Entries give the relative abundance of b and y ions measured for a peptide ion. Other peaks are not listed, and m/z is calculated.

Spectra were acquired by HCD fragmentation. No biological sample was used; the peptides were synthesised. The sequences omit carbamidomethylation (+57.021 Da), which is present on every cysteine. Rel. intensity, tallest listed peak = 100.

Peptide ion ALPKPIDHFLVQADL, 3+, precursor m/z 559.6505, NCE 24
132.102 | 42 <y1>
185.128 | 7 <b2>
247.129 | 31 <y2>
282.181 | 1 <b3>
318.166 | 5 <y3>
436.753 | 3 <b8 2+>
446.225 | 2 <y4>
510.287 | 13 <b9 2+>
545.293 | 2 <y5>
566.829 | 30 <b10 2+>
616.364 | 47 <b11 2+>
680.393 | 54 <b12 2+>
715.911 | 34 <b13 2+>
735.440 | 1 <b7>
746.912 | 4 <y13 2+>
773.425 | 100 <b14 2+>
872.499 | 1 <b8>
1019.567 | 1 <b9>
1132.651 | 2 <b10>
1231.720 | 2 <b11>

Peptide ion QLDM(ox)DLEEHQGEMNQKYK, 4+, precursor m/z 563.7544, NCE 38
147.113 | 71 <y1>
242.150 | 12 <b2>
310.176 | 100 <y2>
340.690 | 5 <y5 2+>
406.210 | 17 <y6 2+>
438.271 | 42 <y3>
499.242 | 6 <y8 2+>
504.212 | 5 <b4>
545.259 | 4 <y13 3+>
566.330 | 28 <y4>
583.602 | 5 <y14 3+>
631.801 | 40 <y10 2+>
696.322 | 11 <y11 2+>
760.844 | 24 <y12 2+>
811.413 | 25 <y6>
817.386 | 15 <y13 2+>
874.899 | 20 <y14 2+>
940.456 | 4 <y7>
997.477 | 51 <y8>
1125.536 | 12 <y9>

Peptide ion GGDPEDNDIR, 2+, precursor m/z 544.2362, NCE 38
115.050 | 12 <b2>
175.119 | 26 <y1>
230.077 | 12 <b3>
288.203 | 100 <y2>
327.130 | 2 <b4>
403.230 | 2 <y3>
429.701 | 37 <y7 2+>
517.273 | 20 <y4>
571.199 | 21 <b6>
632.300 | 48 <y5>
761.342 | 57 <y6>
858.395 | 41 <y7>

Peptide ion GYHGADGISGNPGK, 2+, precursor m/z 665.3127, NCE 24
147.113 | 7 <y1>
204.134 | 1 <y2>
301.187 | 35 <y3>
358.151 | 36 <b3>
415.172 | 9 <b4>
415.230 | 2 <y4>
472.251 | 4 <y5>
486.210 | 11 <b5>
555.270 | 100 <y12 2+>
559.283 | 12 <y6>
592.260 | 2 <b13 2+>
601.237 | 19 <b6>
636.802 | 2 <y13 2+>
658.258 | 3 <b7>
729.389 | 17 <y8>
771.342 | 10 <b8>
844.416 | 10 <y9>
858.374 | 3 <b9>
915.453 | 8 <y10>
972.474 | 35 <y11>
1029.438 | 30 <b11>
1183.513 | 3 <b13>

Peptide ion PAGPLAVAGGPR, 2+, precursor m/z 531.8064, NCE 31
169.097 | 33 <b2>
175.119 | 14 <y1>
226.119 | 28 <b3>
272.172 | 4 <y2>
323.171 | 4 <b4>
329.193 | 100 <y3>
386.215 | 12 <y4>
419.251 | 15 <y9 2+>
436.255 | 4 <b5>
447.761 | 9 <y10 2+>
457.252 | 23 <y5>
507.293 | 12 <b6>
556.320 | 34 <y6>
627.357 | 30 <y7>
740.441 | 10 <y8>
837.494 | 18 <y9>
894.516 | 56 <y10>
965.553 | 27 <y11>

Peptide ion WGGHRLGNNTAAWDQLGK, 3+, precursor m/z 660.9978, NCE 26
147.113 | 15 <y1>
204.134 | 39 <y2>
244.108 | 7 <b2>
317.218 | 18 <y3>
354.190 | 6 <b6 2+>
373.695 | 3 <y6 2+>
409.214 | 3 <y7 2+>
438.188 | 3 <b4>
439.723 | 10 <b8 2+>
444.732 | 2 <y8 2+>
445.277 | 23 <y4>
496.744 | 39 <b9 2+>
547.268 | 87 <b10 2+>
560.304 | 29 <y5>
582.786 | 73 <b11 2+>
594.290 | 9 <b5>
618.305 | 58 <b12 2+>
694.352 | 3 <y13 2+>
707.374 | 2 <b6>
711.345 | 14 <b13 2+>
746.383 | 64 <y6>
764.395 | 3 <b7>
768.858 | 25 <b14 2+>
772.402 | 13 <y14 2+>
817.420 | 100 <y7>
832.887 | 19 <b15 2+>
840.932 | 11 <y15 2+>
869.443 | 27 <y16 2+>
878.438 | 13 <b8>
888.457 | 78 <y8>
897.953 | 91 <y17 2+>
917.940 | 19 <b17 2+>
989.505 | 14 <y9>
992.481 | 9 <b9>
1093.529 | 3 <b10>
1103.548 | 2 <y10>
1164.566 | 2 <b11>
1235.603 | 3 <b12>

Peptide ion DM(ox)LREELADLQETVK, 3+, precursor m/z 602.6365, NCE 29
147.113 | 13 <y1>
246.181 | 5 <y2>
263.070 | 16 <b2>
302.669 | 2 <y5 2+>
331.152 | 2 <b5 2+>
347.229 | 10 <y3>
359.211 | 10 <y6 2+>
376.154 | 2 <b3>
395.674 | 33 <b6 2+>
416.724 | 1 <y7 2+>
452.216 | 23 <b7 2+>
476.271 | 22 <y4>
487.734 | 9 <b8 2+>
532.255 | 5 <b4>
545.248 | 13 <b9 2+>
601.790 | 3 <b10 2+>
604.330 | 48 <y5>
661.297 | 6 <b5>
715.878 | 8 <y12 2+>
717.414 | 39 <y6>
772.420 | 30 <y13 2+>
790.340 | 92 <b6>
832.441 | 100 <y7>
974.461 | 14 <b8>
1016.562 | 6 <y9>
1089.488 | 30 <b9>
1202.572 | 5 <b10>